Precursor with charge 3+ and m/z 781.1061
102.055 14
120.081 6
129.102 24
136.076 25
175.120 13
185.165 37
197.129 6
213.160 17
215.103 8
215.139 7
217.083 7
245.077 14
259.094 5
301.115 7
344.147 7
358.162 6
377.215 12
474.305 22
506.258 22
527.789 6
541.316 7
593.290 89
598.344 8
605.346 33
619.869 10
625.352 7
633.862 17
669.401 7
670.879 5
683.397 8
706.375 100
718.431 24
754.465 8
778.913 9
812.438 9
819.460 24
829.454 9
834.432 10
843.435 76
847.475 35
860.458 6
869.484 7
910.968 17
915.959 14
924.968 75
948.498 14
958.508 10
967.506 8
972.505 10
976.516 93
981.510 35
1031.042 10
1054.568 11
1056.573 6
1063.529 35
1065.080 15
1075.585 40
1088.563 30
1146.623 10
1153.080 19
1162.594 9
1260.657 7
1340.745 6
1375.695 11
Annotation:
mz,ion
175.12,y1+ +R
474.31,y4+ +SVL
605.35,y5+ +M
718.43,y6+ +L
847.48,y7+ +E
976.52,y8+ +E
1075.59,y9+ +V
1146.62,y10+ +A
1260.66,y11+ +N
1375.70,y12+ +D
1065.08,y19++
213.16,b2+ +IV
754.47,b7+
598.34,b11++
633.86,b12++ +A
683.40,b13++ +V
812.44,b15++ +EE
958.51,y8-H2O+
625.35,b12-NH3++
185.17,a2+
301.12,int(DNA)
358.16,int(VEE)
102.06,imm. E
Leading candidate: IVKNKNGLVDNAVEELMSVLR
How sure: confident, 99%
Mods: none | Elemental formula: C101H177N29O32S | Calculated mass: 2340.2835 Da | Explained intensity: 36% | Cleavages seen: 12 of 20 | Protein: Adenylate kinase (adkA, Q6LYG0) | Protein positions: 172-192 | Species: Methanococcus maripaludis

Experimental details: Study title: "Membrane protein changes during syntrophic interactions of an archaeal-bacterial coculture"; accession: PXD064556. The study's record names Nitratidesulfovibrio vulgaris str. Hildenborough and Methanococcus maripaludis S2. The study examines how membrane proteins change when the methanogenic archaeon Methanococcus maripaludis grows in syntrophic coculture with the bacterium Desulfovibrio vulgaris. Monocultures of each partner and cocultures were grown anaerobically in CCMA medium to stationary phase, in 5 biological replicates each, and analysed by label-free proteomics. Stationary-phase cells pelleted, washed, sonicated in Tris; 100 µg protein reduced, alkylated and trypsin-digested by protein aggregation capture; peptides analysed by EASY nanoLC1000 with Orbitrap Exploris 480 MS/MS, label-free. Recorded for this sample: treatment: monoculture; material: whole cells; medium: CCMA medium, anaerobic, 37 °C; time: stationary phase. The proteins had been digested by trypsin. The spectra come from Orbitrap Exploris 480, and fragmentation was by HCD.